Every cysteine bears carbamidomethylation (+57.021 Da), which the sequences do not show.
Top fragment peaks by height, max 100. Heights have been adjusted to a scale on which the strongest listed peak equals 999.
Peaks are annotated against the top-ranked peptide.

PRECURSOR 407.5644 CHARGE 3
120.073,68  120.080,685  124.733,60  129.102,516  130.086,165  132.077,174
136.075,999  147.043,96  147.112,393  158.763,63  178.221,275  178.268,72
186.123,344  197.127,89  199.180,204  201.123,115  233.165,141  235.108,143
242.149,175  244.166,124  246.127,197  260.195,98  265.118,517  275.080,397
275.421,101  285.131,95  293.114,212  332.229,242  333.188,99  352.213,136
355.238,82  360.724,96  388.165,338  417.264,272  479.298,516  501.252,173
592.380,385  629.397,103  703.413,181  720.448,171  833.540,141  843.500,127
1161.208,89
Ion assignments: 147.112: y1 +K | 332.229: y3 +GK | 479.298: y4 +F | 592.380: y5 +L | 720.448: y6 +Q | 360.724: y6^2 | 833.540: y7 +L | 417.264: y7^2 | 275.080: b2 +NC | 388.165: b3 +I | 501.252: b4 +L | 129.102: y1-18 | 130.086: y1-17 | 703.413: y6-17 | 352.213: y6-17^2 | 186.123: internal GK | 242.149: internal LQ | 120.080: imm. F
Ranking: {"NCILQLFGKK": 0.99}
Elemental formula: C55H93N15O14S
Precursor mass error: -2.7 ppm
Matched intensity: 55%
Bonds covered: 7 of 9
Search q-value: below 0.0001
Neutral mass: 1219.671 Da
Stretches of unproven order: N1-C2, G8-K9

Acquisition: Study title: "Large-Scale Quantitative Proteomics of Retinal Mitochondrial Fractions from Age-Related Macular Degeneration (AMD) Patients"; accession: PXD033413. Derived from Homo sapiens. Conditions of this sample: material: retinal pigment epithelium, organelle-enriched fraction; clinical group: early AMD (Minnesota Grading System stage 2). Digestion was done with trypsin. Acquisition was done on Orbitrap Fusion Lumos.